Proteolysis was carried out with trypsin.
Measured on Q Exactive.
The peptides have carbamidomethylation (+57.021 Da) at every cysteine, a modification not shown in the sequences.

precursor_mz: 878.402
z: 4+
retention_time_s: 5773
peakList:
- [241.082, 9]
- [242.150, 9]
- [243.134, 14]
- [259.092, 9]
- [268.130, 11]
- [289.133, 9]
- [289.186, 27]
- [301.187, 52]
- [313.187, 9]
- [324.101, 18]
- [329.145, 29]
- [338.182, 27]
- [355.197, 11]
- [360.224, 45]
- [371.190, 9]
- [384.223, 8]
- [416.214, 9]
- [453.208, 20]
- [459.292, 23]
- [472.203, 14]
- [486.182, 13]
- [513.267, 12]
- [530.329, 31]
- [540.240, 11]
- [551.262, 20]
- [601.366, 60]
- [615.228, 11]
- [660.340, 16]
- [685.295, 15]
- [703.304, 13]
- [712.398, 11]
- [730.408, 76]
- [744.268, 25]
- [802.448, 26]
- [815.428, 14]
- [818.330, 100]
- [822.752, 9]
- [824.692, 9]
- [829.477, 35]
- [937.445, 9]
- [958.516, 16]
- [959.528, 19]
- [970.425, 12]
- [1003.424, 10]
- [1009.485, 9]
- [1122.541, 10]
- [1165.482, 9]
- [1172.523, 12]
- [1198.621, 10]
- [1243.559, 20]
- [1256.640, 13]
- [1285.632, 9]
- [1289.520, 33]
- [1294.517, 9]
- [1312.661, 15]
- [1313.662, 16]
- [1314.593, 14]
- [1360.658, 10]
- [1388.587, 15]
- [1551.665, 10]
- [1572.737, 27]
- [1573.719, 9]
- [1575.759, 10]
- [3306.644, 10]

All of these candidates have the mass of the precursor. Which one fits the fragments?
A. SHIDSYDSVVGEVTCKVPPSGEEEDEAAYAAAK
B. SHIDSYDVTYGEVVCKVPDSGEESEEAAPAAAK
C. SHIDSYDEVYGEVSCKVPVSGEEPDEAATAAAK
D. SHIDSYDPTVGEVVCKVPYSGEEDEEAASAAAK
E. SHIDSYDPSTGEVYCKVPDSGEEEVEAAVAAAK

E fits best. The b and y ion matches total 8 for A, 7 for B, 7 for C, 8 for D and 19 for E.

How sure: 0.99
What each peak is:
| m/z | ion |
|---|---|
| 241.082 | internal EE-H2O |
| 242.150 | internal AAV |
| 259.092 | internal EE |
| 289.133 | internal CK |
| 289.186 | y3 |
| 301.187 | y7²⁺ |
| 313.187 | internal AAVA |
| 324.101 | internal YC |
| 338.182 | b3 |
| 360.224 | y4 |
| 371.190 | internal VEAA |
| 453.208 | b4 |
| 459.292 | y5 |
| 472.203 | internal PSTGE |
| 486.182 | internal PDSGE |
| 530.329 | y6 |
| 540.240 | b5 |
| 551.262 | internal VYCK |
| 601.366 | y7 |
| 615.228 | internal PDSGEE |
| 685.295 | b6-H2O |
| 703.304 | b6 |
| 712.398 | y8-H2O |
| 730.408 | y8 |
| 818.330 | b7 |
| 829.477 | y9 |
| 958.516 | y10 |
| 959.528 | y10 M+1 |
| 1289.520 | b12 |
| 1360.658 | y14 |
| 1388.587 | b13 |
| 1551.665 | b14 |
| 1572.737 | y16 |